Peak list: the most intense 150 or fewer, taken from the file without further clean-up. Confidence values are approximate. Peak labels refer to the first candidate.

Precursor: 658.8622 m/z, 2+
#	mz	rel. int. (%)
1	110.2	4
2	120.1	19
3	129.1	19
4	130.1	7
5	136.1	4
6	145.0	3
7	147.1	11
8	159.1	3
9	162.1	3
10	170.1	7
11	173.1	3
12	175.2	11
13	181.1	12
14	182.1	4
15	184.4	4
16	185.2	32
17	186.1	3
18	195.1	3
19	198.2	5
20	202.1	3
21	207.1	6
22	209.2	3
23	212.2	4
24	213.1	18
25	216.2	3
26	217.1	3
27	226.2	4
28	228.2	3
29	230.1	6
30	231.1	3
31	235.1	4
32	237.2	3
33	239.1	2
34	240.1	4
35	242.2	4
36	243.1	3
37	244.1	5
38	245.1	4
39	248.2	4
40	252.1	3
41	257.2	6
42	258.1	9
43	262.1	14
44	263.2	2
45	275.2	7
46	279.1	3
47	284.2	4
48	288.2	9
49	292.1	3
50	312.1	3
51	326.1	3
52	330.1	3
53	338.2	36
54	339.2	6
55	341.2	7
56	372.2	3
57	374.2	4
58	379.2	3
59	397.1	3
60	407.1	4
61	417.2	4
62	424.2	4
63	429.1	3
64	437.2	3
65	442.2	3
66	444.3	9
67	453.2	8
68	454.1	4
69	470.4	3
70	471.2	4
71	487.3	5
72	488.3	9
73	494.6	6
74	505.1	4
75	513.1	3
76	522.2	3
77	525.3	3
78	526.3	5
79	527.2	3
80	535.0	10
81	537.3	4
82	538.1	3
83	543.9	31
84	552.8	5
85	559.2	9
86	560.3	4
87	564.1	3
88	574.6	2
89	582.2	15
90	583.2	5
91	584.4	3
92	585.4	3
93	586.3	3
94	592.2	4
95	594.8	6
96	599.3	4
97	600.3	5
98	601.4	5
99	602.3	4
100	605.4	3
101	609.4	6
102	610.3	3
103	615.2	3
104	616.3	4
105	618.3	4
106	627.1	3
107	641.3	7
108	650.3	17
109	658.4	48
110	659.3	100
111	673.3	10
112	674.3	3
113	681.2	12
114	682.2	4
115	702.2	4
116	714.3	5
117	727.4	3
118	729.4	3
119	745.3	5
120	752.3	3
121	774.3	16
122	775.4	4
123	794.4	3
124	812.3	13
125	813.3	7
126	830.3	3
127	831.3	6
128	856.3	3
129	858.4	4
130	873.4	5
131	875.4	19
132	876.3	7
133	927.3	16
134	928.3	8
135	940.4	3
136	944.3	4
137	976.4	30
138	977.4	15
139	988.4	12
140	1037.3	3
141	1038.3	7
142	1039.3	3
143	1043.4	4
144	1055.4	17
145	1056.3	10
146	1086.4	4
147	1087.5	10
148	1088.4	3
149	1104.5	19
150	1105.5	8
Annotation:
175.2: y1
185.2: a2
195.1: b2-H2O
213.1: b2
288.2: y2
341.2: b3
417.2: y3
424.2: b4-H2O
442.2: b4
471.2: y4-NH3
488.3: y4
525.3: b5-H2O
526.3: b5-NH3
559.2: y5
560.3: y5 iso1
609.4: y11++
650.3: p-H2O++
673.3: y6
674.3: y6 iso1
774.3: y7
775.4: y7 iso1
858.4: y8-NH3
875.4: y8
876.3: y8 iso1
976.4: y9
977.4: y9 iso1
1087.5: y10-NH3
1088.4: y10-NH3 iso1
1104.5: y10
1105.5: y10 iso1
Best match: VIQTTTNAAELR (0.99)
Elemental formula: C55H97N17O20
Monoisotopic mass: 1315.7096 Da
Backbone bonds with an ion: 11 of 11
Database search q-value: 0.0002
Protein's organism: Drosophila melanogaster
Order not shown by the fragments: none

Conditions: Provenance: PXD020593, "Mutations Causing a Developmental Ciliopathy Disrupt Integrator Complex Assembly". Organisms in this study: Drosophila melanogaster and Homo sapiens. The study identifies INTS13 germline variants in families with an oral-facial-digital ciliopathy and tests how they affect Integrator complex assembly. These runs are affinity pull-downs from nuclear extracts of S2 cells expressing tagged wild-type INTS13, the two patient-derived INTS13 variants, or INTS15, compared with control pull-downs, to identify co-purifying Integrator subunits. Proteins were subjected to digestion with trypsin. Recorded on Orbitrap Fusion. Fragment masses are of low resolution, good to about 0.5 m/z.